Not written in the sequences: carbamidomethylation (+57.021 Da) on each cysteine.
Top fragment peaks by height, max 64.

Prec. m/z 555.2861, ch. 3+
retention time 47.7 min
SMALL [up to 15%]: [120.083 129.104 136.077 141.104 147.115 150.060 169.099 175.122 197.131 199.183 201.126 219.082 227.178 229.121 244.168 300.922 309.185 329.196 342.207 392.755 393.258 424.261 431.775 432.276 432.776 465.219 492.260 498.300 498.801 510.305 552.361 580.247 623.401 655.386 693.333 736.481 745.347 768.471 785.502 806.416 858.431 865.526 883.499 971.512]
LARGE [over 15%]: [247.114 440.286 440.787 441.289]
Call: ADDKVTDLLIDCGTK
How sure: good, 90%
Precursor mass error: +13.8 ppm; Matched intensity: 12%; Organism: Carnobacterium divergens; Measured neutral mass: 1662.836 Da; Order not shown by the fragments: A1-D7, C12-T14
Matched peaks: 129.104 y1-H2O, 147.115 y1, 465.219 y4, 580.247 y5, 693.333 y6, 745.347 b7, 806.416 y7, 858.431 b8, 971.512 b9
Likely also present: LIDIVNPTPK (2+), giving 227.178 b2, 244.168 y2, 342.207 b3, 655.386 y6, 768.471 y7, 883.499 y8

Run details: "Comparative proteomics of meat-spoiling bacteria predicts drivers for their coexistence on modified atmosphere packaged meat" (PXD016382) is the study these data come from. Experimental condition: material: bacterial cells; medium: meat simulation medium; time: exponential growth phase. Digest: trypsin. Fragmentation by HCD; spectra measured on Q Exactive HF-X.